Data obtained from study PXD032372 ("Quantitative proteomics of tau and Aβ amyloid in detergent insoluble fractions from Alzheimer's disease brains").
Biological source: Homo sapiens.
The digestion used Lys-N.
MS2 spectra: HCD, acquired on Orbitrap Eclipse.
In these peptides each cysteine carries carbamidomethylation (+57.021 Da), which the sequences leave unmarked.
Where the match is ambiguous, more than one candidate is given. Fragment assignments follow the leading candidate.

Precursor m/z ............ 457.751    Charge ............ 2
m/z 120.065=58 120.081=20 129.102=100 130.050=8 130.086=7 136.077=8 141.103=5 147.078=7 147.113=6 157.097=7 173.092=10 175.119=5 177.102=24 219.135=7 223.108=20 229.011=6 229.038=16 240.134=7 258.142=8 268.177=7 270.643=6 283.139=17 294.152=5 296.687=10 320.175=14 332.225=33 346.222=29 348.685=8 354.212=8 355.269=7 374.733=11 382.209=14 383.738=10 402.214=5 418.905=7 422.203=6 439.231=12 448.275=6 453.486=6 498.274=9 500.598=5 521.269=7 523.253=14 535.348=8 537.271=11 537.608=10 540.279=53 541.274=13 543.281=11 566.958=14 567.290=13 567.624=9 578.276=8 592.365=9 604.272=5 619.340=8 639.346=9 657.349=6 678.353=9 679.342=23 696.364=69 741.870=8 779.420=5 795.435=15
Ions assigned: 120.065: y1; 219.135: y2; 657.349: y7; 258.142: b2; 540.279: b5; 270.643: b5(2+); 639.346: b6; 320.175: b6(2+); 696.364: b7; 348.685: b7(2+); 795.435: b8; 543.281: y6-NH3; 240.134: b2-H2O; 523.253: b5-NH3; 678.353: b7-H2O; 679.342: b7-NH3; 283.139: internal PAN; 382.209: internal PANV; 439.231: internal PANVG
Putative IDs:
#1 KEPANVGVT - secure, 99%
Modifications: none; Molecular formula: C39H67N11O14; Monoisotopic mass: 913.4869 Da; Cleavages seen: 5 of 8; Species: Homo sapiens